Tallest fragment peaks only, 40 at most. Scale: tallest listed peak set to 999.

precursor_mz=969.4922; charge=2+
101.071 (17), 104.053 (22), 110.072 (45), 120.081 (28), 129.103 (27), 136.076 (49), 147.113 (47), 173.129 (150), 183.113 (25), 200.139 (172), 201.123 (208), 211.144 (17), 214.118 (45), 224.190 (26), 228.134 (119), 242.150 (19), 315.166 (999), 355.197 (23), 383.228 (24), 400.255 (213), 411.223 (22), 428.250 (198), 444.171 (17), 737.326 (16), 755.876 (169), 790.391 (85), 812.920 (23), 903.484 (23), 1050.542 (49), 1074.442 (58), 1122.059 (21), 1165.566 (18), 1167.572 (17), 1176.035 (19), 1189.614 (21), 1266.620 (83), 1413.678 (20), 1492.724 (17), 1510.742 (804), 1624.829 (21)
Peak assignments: 101.071 immonium Q | 120.081 immonium F | 129.103 y1-18 | 147.113 y1 | 173.129 a2 | 183.113 b2-18 | 200.139 internal NI-28 | 201.123 b2 | 211.144 internal IP | 214.118 internal VN | 228.134 internal NI | 315.166 b3 | 400.255 a4 | 411.223 b4-17 | 428.250 b4 | 755.876 y13^2+ | 790.391 y7 | 903.484 y8 | 1050.542 y9 | 1165.566 y10 | 1266.620 y11 | 1413.678 y12 | 1492.724 b13 | 1510.742 y13
What it could be:
  TVNIPFTDFLSQEGLEK	0.90
Mods: none | Molecular formula: C88H136N20O29 | Calculated mass: 1936.9782 Da | Share of listed intensity explained: 89% | Bonds covered: 11 of 16 | From protein: 3-mercaptopyruvate sulfurtransferase (MPST, P25325) | Taxon: Homo sapiens

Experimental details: The analysed material came from Homo sapiens. Conditions of this sample: material: cells; strain: 143B.TK- and its rho0 derivative (mixed); method: SILAC labelling, Q Exactive; silac mix: rho0 cells versus parental 143B.TK- cells. Frag. method: HCD.